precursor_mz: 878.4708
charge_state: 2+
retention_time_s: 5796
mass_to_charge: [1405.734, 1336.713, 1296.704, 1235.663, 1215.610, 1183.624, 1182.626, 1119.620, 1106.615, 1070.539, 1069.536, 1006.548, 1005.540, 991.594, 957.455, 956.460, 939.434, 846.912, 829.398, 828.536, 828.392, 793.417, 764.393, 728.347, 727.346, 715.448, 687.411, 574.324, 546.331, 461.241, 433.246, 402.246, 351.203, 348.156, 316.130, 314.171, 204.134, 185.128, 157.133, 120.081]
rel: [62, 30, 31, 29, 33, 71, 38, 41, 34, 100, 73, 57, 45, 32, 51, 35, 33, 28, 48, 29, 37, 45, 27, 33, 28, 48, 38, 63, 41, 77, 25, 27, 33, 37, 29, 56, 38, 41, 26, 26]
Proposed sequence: LAEFLILQTGM[+15.9949]TAFGK
ID confidence: 99%
Mods: oxidation on M11 | Chemical formula: C81H130N18O23S | Calculated monoisotopic mass: 1754.9277 Da | Precursor error: -0.4 ppm | Bond coverage: 10 of 15 | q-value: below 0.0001
Marked peaks: [(120.081, "immonium F"), (157.133, "a2"), (185.128, "b2"), (204.134, "y2"), (314.171, "b3"), (348.156, "int. AEF"), (351.203, "y3"), (433.246, "a4"), (461.241, "b4"), (546.331, "a5"), (574.324, "b5"), (687.411, "b6"), (727.346, "y7"), (764.393, "y8-CH4SO"), (828.392, "y8"), (939.434, "y9-NH3"), (956.460, "y9"), (1005.540, "y10-CH4SO"), (1006.548, "y10-CH4SO M+1"), (1069.536, "y10"), (1182.626, "y11"), (1405.734, "b13")]

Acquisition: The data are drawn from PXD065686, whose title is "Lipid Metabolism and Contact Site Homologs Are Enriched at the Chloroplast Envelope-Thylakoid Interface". The sample analysed here came from Lathyrus oleraceus. The sample: material: chloroplast membrane fraction; extract: sucrose gradient membrane fraction, in-gel tryptic digest. Enzyme used for proteolysis: trypsin. The mass spectrometer was Orbitrap Eclipse.